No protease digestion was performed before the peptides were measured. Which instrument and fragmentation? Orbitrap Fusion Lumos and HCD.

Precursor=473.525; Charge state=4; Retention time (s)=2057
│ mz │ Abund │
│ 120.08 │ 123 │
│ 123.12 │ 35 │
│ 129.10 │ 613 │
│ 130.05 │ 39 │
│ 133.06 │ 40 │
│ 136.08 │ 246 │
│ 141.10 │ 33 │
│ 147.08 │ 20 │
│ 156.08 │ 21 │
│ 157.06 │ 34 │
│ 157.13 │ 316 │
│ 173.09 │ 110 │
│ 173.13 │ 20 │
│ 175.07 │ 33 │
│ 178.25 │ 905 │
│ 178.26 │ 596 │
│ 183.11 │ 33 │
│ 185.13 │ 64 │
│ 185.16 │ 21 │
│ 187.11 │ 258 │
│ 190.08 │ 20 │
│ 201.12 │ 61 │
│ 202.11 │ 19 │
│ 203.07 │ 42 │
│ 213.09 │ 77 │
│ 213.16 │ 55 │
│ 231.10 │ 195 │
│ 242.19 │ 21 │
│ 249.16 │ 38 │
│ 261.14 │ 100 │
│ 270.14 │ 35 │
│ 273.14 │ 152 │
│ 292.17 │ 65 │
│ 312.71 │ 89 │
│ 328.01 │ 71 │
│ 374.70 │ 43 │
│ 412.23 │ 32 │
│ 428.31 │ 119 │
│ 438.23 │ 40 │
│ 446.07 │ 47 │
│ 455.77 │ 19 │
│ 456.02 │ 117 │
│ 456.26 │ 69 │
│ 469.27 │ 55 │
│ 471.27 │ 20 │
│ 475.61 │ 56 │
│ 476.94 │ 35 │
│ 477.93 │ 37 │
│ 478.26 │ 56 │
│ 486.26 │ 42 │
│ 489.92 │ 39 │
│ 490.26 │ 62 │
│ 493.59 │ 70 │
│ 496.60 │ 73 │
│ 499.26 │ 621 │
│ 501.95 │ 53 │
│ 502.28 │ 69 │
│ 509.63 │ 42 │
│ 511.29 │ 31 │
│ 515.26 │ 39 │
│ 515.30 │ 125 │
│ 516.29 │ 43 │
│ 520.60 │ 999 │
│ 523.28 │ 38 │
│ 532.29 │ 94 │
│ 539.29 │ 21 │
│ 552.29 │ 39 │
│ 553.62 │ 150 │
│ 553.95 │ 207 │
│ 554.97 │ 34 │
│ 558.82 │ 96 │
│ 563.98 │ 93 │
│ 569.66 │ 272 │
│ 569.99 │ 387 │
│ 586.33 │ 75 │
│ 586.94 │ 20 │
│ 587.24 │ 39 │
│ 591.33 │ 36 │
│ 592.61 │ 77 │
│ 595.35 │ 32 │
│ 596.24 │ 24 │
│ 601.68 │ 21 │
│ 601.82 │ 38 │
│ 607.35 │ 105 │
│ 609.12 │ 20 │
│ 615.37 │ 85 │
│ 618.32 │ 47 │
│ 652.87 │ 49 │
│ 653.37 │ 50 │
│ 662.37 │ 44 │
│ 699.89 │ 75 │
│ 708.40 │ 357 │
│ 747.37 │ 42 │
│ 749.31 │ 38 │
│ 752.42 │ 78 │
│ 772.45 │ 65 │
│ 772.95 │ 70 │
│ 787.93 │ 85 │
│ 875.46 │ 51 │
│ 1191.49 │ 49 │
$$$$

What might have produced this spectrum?
ALYKWLLKKEGKDKNG
Chance of being right: 0.99
Runners-up: none

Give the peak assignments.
{"136.08": "imm Y", "157.13": "a2", "185.13": "b2", "190.08": "y2", "438.23": "y8 2+", "455.77": "y15 4+", "469.27": "p-NH3 4+", "486.26": "int. KDKN", "502.28": "y9 2+", "515.30": "y13 3+", "558.82": "y10 2+", "569.66": "y14 3+", "569.99": "y14 3+ 13C", "591.33": "int. LYKW", "607.35": "y15 3+", "615.37": "y11 2+", "618.32": "y6", "662.37": "b5", "699.89": "y12-NH3 2+", "708.40": "y12 2+", "747.37": "y7", "772.45": "y13 2+", "772.95": "y13 2+ 13C", "875.46": "y8"}